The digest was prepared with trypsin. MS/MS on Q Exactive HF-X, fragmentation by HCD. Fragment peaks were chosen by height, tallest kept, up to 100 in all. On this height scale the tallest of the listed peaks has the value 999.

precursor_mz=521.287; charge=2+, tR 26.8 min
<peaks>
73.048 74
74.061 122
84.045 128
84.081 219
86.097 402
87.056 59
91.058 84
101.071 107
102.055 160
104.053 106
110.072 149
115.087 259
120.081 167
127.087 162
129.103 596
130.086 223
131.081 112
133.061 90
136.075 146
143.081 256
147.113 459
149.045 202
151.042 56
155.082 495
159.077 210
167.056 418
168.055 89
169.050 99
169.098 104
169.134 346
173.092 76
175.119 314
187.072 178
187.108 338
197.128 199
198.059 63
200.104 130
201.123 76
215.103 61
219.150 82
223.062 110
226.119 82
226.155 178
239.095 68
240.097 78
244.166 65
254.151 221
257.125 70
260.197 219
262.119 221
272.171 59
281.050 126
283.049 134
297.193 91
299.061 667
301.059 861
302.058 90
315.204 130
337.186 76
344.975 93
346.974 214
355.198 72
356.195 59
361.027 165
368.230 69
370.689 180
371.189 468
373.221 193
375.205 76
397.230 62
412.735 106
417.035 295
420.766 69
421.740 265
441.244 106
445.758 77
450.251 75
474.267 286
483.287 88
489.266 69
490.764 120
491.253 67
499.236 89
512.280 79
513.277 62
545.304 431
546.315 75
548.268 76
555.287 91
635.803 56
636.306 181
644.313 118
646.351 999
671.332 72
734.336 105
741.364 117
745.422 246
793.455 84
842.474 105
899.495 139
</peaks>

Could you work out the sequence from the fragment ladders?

Charge 2+ and m/z 521.287 put the neutral mass of the precursor at 1040.559 Da.

y ladder from the C-terminus, baseline water + proton = 19.018:
y1 175.119: +156.101 = R
y3 373.221: +198.102 = a gap that could be P + T
y4 474.267: +101.046 = T
y5 545.304: +71.037 = A
y6 646.351: +101.047 = T
y7 745.422: +99.071 = V
y8 842.474: +97.052 = P
y9 899.495: +57.021 = G
Interval from the last y ion to the full peptide (MH+): 142.07 = perhaps A + A

b series from the N-terminal end, starting value H+ (1.007):
b2 143.081: +142.074 = perhaps A + A
b3 200.104: +57.023 = G

Putting the steps together: (142.074 Da)GPVTAT(198.102 Da)R. This is not a full sequence.

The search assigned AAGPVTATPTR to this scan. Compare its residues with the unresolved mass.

142.074: AA, 142.074 by calculation
198.102: PT, 198.100 by calculation
Total: 1040.561 Da calculated, 1040.559 Da from the precursor.

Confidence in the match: very high, 99%
Fragment assignments: [(74.061, "imm T"), (115.087, "a2+"), (143.081, "b2+"), (175.119, "y1+"), (200.104, "b3+"), (226.119, "AGP internal"), (254.151, "GPV internal"), (355.198, "GPVT internal"), (356.195, "y3-NH3+"), (373.221, "y3+"), (412.735, "y8-H2O++"), (421.740, "y8++"), (441.244, "y9-H2O++"), (450.251, "y9++"), (474.267, "y4+"), (512.280, "prec-H2O++"), (545.304, "y5+"), (646.351, "y6+"), (745.422, "y7+"), (842.474, "y8+"), (899.495, "y9+")]